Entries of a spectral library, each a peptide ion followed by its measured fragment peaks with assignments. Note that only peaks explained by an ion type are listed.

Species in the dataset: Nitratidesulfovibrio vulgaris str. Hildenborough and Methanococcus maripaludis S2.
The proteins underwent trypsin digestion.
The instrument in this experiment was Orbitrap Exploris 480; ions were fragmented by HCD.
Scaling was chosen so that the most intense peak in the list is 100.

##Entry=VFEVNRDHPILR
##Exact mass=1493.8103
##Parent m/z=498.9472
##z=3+
Peak m/z|rel_int|assignment
110.072|5|immonium H
120.081|31|immonium F
175.120|12|y1
219.150|30|a2
247.145|9|b2
249.675|11|y4(2+)
288.204|3|y2
376.185|3|b3
401.288|5|y3
465.923|12|y11(3+)
485.249|9|int. VNRD
510.791|8|y8(2+)
551.813|3|y9-17(2+)
560.325|28|y9(2+)
615.843|11|y10-18(2+)
616.335|11|y10-17(2+)
624.846|90|y10(2+)
635.402|21|y5
689.372|3|y11-18(2+)
689.869|8|y11-17(2+)
698.381|100|y11(2+)
750.424|3|y6
860.430|4|b7
997.485|4|b8
Estimated confidence: 99%

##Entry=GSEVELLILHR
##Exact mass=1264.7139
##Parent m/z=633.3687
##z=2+
Peak m/z|rel_int|assignment
102.055|13|immonium E
117.066|5|a2
127.051|13|b2-18
145.061|11|b2
175.120|17|y1
201.125|6|int. EV-28
229.120|10|int. EV
256.094|42|b3-18
274.104|34|b3
312.180|19|y2
345.178|9|a4
355.164|4|b4-18
373.173|12|b4
425.264|41|y3
447.283|4|y7(2+)
474.222|3|a5
484.208|6|b5-18
496.819|8|y8(2+)
502.217|10|b5
538.348|50|y4
597.291|5|b6-18
615.301|9|b6
624.358|4|prec-18(2+)
651.433|63|y5
728.386|8|b7
764.518|70|y6
841.470|4|b8
875.554|6|y7-18
893.561|100|y7
992.630|30|y8
1121.670|7|y9
Estimated confidence: 99%

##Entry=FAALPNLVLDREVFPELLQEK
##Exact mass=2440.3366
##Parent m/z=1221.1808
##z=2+
Peak m/z|rel_int|assignment
120.082|18|immonium F
129.103|52|y1-18
147.114|18|y1
219.114|27|b2
242.152|13|int. LQ
258.146|15|y2-18
276.157|19|y2
290.152|100|b3
340.189|21|int. PEL
375.241|20|a4
386.206|15|y3-18
387.193|30|y3-17
403.238|17|b4
404.215|32|y3
517.301|36|y4
710.381|15|int. PELLQE
856.483|78|y7
1003.557|33|y8
1020.069|57|y17(2+)
1212.667|58|prec-17(2+)
1387.758|20|y11
1438.813|29|b13
1585.884|51|b14
2039.132|24|y17
Estimated confidence: 99%

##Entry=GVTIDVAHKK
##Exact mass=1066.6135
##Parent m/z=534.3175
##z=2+
Peak m/z|rel_int|assignment
110.071|14|immonium H
129.102|100|a2
130.087|18|y1-17
147.113|49|y1
157.097|19|b2
240.135|14|b3-18
258.147|20|b3
405.747|10|y7(2+)
447.264|16|y8-18(2+)
456.270|43|y8(2+)
483.306|12|y4
525.308|12|prec-18(2+)
582.375|19|y5
697.401|75|y6
810.485|31|y7
911.532|46|y8
Estimated confidence: 99%

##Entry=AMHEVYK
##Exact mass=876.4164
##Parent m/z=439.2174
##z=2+
Peak m/z|rel_int|assignment
110.072|37|immonium H
129.103|100|y1-18
130.087|34|y1-17
136.076|28|immonium Y
147.113|43|y1
175.091|30|a2
267.110|17|int. HE
310.178|13|y2
338.178|58|y5(2+)
340.145|12|b3
348.166|11|int. HEV-18
366.178|19|int. HEV
403.698|19|y6(2+)
409.247|11|y3
469.187|23|b4
538.289|19|y4
568.255|21|b5
675.349|46|y5
Estimated confidence: 99%

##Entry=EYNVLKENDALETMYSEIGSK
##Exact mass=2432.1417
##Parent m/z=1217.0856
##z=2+
Peak m/z|rel_int|assignment
129.103|17|y1-18
234.145|13|y2
291.167|50|y3
293.114|11|b2
389.146|36|b3-18
404.252|42|y4
407.157|85|b3
478.231|24|a4
488.216|22|b4-18
506.226|68|b4
533.294|17|y5
619.310|30|b5
620.325|48|y6
751.362|12|b13-18(2+)
783.390|35|y7
858.438|14|b7-18
876.451|27|b7
907.930|22|y16(2+)
914.433|24|y8
964.469|22|y17(2+)
990.489|12|b8
1014.010|11|y18(2+)
1015.478|42|y9
1071.035|13|y19(2+)
1105.518|23|b9
1144.524|38|y10
1208.077|56|prec-18(2+)
1208.578|100|prec-17(2+)
1257.606|24|y11
1328.641|32|y12
1443.677|13|y13
1557.711|27|y14
1686.764|36|y15
1814.852|24|y16
Estimated confidence: 99%